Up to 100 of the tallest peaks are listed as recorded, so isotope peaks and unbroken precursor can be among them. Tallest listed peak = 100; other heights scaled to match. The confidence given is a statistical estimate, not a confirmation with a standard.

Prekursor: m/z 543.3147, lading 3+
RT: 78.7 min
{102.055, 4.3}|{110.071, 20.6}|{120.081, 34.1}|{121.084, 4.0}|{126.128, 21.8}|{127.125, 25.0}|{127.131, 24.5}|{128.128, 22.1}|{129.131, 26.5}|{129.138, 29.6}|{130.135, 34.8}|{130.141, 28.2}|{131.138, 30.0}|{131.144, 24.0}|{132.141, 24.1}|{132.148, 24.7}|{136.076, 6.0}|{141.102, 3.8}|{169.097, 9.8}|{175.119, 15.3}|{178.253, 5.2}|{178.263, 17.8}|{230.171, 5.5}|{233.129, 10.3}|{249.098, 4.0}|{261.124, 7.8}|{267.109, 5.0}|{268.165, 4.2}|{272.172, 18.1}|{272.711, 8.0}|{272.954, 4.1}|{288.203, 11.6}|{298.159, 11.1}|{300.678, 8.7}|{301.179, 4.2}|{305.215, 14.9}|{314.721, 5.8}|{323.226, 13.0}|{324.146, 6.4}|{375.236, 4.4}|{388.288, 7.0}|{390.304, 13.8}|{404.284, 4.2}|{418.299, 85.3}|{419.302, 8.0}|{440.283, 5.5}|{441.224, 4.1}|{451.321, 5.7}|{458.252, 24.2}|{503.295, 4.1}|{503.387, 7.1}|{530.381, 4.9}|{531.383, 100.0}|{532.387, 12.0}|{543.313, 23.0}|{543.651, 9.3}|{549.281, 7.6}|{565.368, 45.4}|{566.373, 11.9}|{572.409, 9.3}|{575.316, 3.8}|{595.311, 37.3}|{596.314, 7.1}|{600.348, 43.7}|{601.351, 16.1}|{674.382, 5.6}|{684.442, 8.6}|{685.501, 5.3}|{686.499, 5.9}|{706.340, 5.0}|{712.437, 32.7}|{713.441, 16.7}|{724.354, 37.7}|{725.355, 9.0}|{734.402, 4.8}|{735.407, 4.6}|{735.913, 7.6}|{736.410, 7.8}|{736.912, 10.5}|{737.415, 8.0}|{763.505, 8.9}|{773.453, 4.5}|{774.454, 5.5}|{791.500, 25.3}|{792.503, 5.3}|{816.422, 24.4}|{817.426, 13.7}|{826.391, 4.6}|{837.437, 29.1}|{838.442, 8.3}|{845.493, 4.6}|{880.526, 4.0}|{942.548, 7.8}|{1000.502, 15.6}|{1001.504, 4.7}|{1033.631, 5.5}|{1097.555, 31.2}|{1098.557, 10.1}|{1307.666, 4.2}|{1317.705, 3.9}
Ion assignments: 175.119 -> y1 +R; 272.172 -> y2 +P; 458.252 -> y3 +W; 595.311 -> y4 +H; 298.159 -> y4++; 724.354 -> y5 +E; 837.437 -> y6 +I; 1000.502 -> y7 +Y; 1097.555 -> y8 +P; 549.281 -> y8++; 418.299 -> b1 +[TMTpro]-L; 531.383 -> b2 +I; 791.500 -> b4 +PY; 1033.631 -> b6 +IE; 441.224 -> y3-NH3; 706.340 -> y5-H2O; 390.304 -> a1; 503.387 -> a2; 763.505 -> a4; 543.313 -> p+++; 233.129 -> int PY-CO; 249.098 -> int EH-H2O; 261.124 -> int PY; 267.109 -> int EH; 324.146 -> int HW; 826.391 -> int PYIEHW; 102.055 -> imm E; 110.071 -> imm H; 136.076 -> imm Y; 305.215 -> cleaved tag; 126.128 -> reporter ion; 127.125 -> reporter ion; 127.131 -> reporter ion; 128.128 -> reporter ion; 129.131 -> reporter ion; 129.138 -> reporter ion; 130.135 -> reporter ion; 130.141 -> reporter ion; 131.138 -> reporter ion; 131.144 -> reporter ion; 132.141 -> reporter ion; 132.148 -> reporter ion; 419.302 -> b1 isotope; 532.387 -> b2 isotope; 543.651 -> p+++ isotope; 596.314 -> y4 isotope; 725.355 -> y5 isotope; 792.503 -> b4 isotope; 838.442 -> y6 isotope; 1001.504 -> y7 isotope; 1098.557 -> y8 isotope
Match: [TMTpro]-LIPYIEHWPR
Chance of being right: 99%
PTMs: a TMTpro tag on the N-terminus
Chemical formula: C73[13C]7H119N17[15N]2O17
Calculated monoisotopic mass: 1626.9207 Da
Intensity explained: 66%
Bonds covered: 9 of 9
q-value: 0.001
Protein: Ubiquinone biosynthesis protein COQ9, mitochondrial (Coq9, Q8K1Z0)
Measured neutral mass: 1626.922 Da
Order not shown by the fragments: none

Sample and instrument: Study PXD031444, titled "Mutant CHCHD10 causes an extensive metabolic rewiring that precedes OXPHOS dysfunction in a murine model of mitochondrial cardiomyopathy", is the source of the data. The origin of the sample is Mus musculus. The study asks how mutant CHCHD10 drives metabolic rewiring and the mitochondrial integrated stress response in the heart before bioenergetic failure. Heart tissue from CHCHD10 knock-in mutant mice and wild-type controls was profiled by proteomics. Digestion was done with trypsin. The mass spectrometer used was Orbitrap Fusion Lumos, with HCD as the fragmentation method.